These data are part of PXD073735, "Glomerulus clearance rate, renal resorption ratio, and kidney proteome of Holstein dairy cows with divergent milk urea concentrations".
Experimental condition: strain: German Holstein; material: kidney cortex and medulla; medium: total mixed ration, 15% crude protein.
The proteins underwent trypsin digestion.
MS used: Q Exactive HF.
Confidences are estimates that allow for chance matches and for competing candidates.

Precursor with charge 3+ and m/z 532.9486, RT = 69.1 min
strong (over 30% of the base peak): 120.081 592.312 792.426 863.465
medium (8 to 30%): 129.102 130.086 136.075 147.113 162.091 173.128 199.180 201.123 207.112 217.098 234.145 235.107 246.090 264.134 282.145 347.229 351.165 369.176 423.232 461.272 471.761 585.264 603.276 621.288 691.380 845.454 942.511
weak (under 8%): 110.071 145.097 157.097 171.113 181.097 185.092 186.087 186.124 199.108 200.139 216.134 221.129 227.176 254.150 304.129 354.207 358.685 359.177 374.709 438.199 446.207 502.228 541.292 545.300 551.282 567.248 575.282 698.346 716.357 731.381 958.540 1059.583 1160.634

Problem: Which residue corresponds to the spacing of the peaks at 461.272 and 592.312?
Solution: The match is methionine (M): gap 131.040, residue mass 131.040.

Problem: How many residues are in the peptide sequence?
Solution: It has 15 residues.

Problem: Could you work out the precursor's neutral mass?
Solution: 1595.824 Da, the result of (m/z minus 1.00728) times 3.

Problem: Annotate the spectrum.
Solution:
- y1+ +K, 147.113
- y2+ +S, 234.145
- y3+ +L, 347.229
- y4+ +N, 461.272
- y5+ +M, 592.312
- y6+ +V, 691.380
- y7+ +T, 792.426
- y8+ +A, 863.465
- b2+ +FS, 235.107
- b6+, 621.288
- y1-H2O+, 129.102
- y1-NH3+, 130.086
- y2-H2O+, 216.134
- y5-NH3+, 575.282
- y8-H2O+, 845.454
- y8-H2O++, 423.232
- y9-H2O+, 958.540
- y10-H2O+, 1059.583
- y11-H2O+, 1160.634
- b2-H2O+, 217.098
- b3-H2O+, 304.129
- b5-H2O+, 502.228
- b6-H2O+, 603.276
- b7-H2O+, 716.357
- a2+, 207.112
- internal SP-CO, 157.097
- internal PT-CO, 171.113
- internal TV-CO, 173.128
- internal PT-H2O, 181.097
- internal SP, 185.092
- internal PT, 199.108
- internal TV, 201.123
- internal MN, 246.090
- internal MNL, 359.177
- internal TVMN, 446.207
- F immonium, 120.081

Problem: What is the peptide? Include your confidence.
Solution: FSSPTTIATVMNLSK, 0.99